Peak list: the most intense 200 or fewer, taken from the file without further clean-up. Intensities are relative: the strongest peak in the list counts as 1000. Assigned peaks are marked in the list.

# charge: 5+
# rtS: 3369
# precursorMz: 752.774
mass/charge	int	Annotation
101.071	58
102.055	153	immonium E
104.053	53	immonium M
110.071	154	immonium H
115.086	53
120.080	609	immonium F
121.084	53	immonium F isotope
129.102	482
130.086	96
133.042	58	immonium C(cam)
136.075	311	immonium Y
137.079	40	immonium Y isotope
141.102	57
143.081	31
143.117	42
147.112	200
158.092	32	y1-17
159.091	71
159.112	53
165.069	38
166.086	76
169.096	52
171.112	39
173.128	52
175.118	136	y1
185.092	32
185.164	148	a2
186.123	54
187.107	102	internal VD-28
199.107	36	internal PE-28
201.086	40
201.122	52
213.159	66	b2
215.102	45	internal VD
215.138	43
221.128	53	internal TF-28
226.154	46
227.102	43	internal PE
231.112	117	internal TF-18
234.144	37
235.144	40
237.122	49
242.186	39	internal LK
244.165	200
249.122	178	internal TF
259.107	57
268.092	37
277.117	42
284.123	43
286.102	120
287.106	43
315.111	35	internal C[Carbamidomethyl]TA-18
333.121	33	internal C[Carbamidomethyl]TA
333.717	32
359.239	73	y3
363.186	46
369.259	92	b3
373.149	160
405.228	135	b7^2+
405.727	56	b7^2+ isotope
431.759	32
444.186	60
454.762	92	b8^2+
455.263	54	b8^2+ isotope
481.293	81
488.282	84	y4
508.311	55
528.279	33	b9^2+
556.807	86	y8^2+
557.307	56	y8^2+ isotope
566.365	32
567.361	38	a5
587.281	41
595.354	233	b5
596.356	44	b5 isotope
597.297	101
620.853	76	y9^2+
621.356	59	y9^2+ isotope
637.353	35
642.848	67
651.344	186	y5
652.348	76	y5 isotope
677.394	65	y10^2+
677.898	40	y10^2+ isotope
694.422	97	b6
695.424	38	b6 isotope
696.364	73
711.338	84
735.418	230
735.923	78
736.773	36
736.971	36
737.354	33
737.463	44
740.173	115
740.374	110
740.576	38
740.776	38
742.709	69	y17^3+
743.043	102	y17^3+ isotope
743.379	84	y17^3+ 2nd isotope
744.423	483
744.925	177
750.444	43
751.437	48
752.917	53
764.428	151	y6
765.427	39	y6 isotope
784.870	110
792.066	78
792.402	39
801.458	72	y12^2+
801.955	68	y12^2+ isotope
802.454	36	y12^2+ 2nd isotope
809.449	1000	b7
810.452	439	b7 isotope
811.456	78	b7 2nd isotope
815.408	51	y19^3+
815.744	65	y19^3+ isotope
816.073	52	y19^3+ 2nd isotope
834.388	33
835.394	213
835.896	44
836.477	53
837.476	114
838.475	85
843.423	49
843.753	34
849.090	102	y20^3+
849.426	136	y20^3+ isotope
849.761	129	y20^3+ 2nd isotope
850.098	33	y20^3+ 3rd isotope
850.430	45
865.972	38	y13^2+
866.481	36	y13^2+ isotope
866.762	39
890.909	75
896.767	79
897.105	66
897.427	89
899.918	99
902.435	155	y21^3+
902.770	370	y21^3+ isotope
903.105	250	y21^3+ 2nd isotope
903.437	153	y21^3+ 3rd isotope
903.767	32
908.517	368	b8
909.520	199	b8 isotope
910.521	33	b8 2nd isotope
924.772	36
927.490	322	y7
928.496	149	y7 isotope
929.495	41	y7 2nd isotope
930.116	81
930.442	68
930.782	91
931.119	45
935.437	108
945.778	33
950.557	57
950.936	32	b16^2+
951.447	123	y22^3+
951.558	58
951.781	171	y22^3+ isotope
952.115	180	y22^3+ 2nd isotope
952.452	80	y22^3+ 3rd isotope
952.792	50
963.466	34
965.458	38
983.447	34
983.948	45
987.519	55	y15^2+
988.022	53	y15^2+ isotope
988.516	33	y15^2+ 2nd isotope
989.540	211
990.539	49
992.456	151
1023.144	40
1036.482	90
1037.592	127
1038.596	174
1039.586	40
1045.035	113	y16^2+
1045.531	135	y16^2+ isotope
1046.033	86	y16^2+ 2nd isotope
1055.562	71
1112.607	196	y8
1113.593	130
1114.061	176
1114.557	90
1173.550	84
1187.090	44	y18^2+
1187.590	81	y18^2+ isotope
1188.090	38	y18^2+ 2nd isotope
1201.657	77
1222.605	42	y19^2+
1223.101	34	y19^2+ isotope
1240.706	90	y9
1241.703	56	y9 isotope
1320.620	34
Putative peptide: LVRPEVDVM[Oxidation]C[Carbamidomethyl]TAFHDNEETFLKK[Carbamidomethyl]YLYEIAR (0.90)
Theoretical neutral mass: 3758.8437 Da | Share of listed intensity explained: 56% | Backbone bonds with an ion: 25 of 29 | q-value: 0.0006 | From protein: Albumin (ALB, P02768) | Order taken from the database: L1-V2, P4-E5, T19-F20, I28-A29

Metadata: Organisms in this study: Homo sapiens and Mycobacterium tuberculosis H37Rv. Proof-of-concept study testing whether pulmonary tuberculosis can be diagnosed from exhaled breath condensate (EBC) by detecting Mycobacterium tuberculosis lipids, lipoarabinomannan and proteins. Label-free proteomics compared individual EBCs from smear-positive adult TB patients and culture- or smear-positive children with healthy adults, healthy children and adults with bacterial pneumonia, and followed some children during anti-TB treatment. EBC lyophilised; 35 µg protein in 5% SDS, TCEP/chloroacetamide, S-Trap trypsin digestion; nanoLC C18 50 cm, 60 min gradient, Q Exactive HF-X DDA top12 HCD; Mascot search against human and M. tuberculosis H37Rv. Sample conditions: material: exhaled breath condensate; extract: total protein, trypsin digest. The sample was digested using trypsin. The instrument used was Q Exactive HF-X.